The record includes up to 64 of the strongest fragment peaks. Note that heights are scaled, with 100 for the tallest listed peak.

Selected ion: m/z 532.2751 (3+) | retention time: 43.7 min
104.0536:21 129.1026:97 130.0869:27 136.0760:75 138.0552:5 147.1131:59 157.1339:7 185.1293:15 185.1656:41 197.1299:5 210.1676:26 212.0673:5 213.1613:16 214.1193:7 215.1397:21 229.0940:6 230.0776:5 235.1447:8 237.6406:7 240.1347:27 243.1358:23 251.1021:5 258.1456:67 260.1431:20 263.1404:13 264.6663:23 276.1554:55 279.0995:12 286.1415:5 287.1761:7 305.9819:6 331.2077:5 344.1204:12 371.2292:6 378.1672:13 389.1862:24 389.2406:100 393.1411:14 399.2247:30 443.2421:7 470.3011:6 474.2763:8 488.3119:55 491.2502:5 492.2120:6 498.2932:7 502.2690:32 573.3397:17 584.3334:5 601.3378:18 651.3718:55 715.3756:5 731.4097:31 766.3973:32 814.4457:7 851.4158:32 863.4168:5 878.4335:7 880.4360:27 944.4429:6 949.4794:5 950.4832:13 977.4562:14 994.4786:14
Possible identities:
1) MKEIVNNDYVIEK [99%]
Calculated mass: 1593.8072 Da
Explained intensity: 79%
Backbone bonds with an ion: 11 of 12
Protein: Uridine kinase (CD630_05570, Q189A1)
Protein's organism: Clostridioides difficile
Explained peaks:
immonium M 104.05
y(1)-H2O+ 129.10
y(1)-NH3+ 130.09
immonium Y 136.08
y(1)+ 147.11
int IV-CO 185.17
int IV 213.16
int VN 214.12
int EI-CO 215.14
int NN 229.09
int ND 230.08
int YV-CO 235.14
int EI 243.14
int DY-CO 251.10
y(2)-H2O+ 258.15
b(2)+ 260.14
int YV 263.14
y(2)+ 276.16
int DY 279.10
int NND 344.12
y(3)-H2O+ 371.23
int DYV 378.17
b(3)+ 389.19
y(3)+ 389.24
int NDY 393.14
y(4)-H2O+ 470.30
a(4)+ 474.28
y(4)+ 488.31
int DYVI 491.25
int NDYV 492.21
b(4)+ 502.27
a(5)+ 573.34
b(5)+ 601.34
y(5)+ 651.37
b(6)+ 715.38
y(6)+ 766.40
y(7)-NH3+ 863.42
y(7)+ 880.44
b(8)+ 944.44
y(8)-NH3+ 977.46
y(8)+ 994.48

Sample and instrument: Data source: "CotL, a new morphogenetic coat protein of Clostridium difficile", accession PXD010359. Derived from Clostridioides difficile 630. The sample: strain: 630; material: spores; extract: total spore proteins, urea 8 M. Digestion: trypsin. Data were collected with HCD fragmentation on Q Exactive HF.